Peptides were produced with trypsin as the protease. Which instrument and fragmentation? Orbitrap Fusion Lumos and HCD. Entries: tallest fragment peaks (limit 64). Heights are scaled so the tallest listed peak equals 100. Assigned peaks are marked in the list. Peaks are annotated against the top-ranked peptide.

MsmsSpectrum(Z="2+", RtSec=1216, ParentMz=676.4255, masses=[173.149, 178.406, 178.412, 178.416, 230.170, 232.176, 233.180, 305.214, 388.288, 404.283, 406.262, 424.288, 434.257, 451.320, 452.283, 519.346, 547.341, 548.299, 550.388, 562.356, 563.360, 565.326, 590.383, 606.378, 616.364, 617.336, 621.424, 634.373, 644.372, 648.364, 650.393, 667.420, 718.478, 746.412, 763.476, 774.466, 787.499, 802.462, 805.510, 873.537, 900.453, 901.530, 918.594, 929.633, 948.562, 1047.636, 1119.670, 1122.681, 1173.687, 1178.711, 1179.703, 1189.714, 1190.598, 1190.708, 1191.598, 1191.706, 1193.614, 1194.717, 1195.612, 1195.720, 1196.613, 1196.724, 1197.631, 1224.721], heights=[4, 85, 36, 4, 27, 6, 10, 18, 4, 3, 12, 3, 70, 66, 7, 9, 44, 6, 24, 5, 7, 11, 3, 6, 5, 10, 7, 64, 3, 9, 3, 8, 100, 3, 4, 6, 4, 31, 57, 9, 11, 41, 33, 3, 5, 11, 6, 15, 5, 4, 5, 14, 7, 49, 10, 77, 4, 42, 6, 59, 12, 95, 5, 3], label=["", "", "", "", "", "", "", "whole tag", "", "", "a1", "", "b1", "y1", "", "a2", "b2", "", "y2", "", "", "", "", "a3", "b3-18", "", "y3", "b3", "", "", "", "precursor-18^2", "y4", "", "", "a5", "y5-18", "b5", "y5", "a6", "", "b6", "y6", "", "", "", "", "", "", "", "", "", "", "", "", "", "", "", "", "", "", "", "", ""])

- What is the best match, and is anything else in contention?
  [+304.2071]-EISPAVK[+304.2071] (confident)